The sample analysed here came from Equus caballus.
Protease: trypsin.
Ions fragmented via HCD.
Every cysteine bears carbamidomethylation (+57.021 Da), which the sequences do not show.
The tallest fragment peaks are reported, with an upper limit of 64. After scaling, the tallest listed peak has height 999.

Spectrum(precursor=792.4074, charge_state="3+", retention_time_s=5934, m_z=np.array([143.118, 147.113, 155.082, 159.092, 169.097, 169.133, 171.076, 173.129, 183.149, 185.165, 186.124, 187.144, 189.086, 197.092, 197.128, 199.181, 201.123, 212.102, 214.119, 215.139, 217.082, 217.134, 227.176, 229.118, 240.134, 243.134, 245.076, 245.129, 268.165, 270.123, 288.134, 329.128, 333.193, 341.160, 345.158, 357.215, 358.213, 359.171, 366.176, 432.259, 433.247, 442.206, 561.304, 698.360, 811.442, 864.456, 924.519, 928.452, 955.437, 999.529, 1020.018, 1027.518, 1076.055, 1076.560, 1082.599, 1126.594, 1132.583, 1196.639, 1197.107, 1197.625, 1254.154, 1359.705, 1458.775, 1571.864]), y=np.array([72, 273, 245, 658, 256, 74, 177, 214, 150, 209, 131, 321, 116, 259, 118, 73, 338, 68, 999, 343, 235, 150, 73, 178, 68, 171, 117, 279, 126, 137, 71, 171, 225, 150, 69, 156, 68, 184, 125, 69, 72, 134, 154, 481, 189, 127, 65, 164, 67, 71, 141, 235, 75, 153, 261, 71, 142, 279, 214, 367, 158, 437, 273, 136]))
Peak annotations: 147.113: y1 | 333.193: y2 | 432.259: y3 | 561.304: y4 | 698.360: y5 | 811.442: y6 | 924.519: y7 | 1082.599: y9 | 1196.639: y10 | 1359.705: y11 | 1458.775: y12 | 1571.864: y13 | 214.119: b2 | 345.158: b3 | 197.092: b2-NH3 | 186.124: a2 | 187.144: TI-CO internal | 197.128: TI-H2O internal | 199.181: LI-CO internal | 201.123: EV-CO internal | 215.139: TI internal | 227.176: LI internal | 229.118: EV internal | 270.123: WT-H2O internal | 288.134: WT internal | 341.160: TAW-H2O internal | 359.171: TAW internal | 366.176: HEV internal | 159.092: immonium W
Match: VNMTAWTIVYNGTLIHEVWK, probability 90%
Mass error: -5.9 ppm
Intensity explained: 57%
Bond coverage: 14 of 19
Source protein: protein-glutamine gamma-glutamyltransferase (TGM3, F6YMM5)
Protein positions: 518-537
Species: Equus caballus
Residues whose order the peaks leave open: V1-N2, T4-T7, G12-T13